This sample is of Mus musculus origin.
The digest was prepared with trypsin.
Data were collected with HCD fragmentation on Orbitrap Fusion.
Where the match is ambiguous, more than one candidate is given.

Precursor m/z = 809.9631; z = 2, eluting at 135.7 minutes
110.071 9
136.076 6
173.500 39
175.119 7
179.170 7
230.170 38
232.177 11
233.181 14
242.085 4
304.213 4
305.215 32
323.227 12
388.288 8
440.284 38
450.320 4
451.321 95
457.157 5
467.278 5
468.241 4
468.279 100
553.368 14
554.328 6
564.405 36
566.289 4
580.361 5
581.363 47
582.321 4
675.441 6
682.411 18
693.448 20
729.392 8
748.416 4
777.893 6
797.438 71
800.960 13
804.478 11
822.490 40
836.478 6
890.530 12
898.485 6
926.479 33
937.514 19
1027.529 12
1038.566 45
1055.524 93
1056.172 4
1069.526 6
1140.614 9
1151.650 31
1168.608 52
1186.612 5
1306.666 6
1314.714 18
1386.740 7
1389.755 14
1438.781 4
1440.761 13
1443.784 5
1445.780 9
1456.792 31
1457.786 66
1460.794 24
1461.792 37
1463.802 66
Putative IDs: {"(+304.21)-LYTDELEK(+304.21)": "55%", "(+304.21)-YLTDLEEK(+304.21)": "15%", "something unlisted": "30%"}
Precursor neutral mass: 1617.912 Da
Identified fragments under the best match: 451.321 (y1), 580.361 (y2), 693.448 (y3), 822.490 (y4), 937.514 (y5), 1038.566 (y6), 581.363 (b2), 682.411 (b3), 797.438 (b4), 926.479 (b5), 1168.608 (b7), 675.441 (y3-18), 804.478 (y4-18), 553.368 (a2), 898.485 (a5), 1140.614 (a7), 800.960 (precursor-18(2+)), 136.076 (immonium Y), 305.215 (cleaved tag)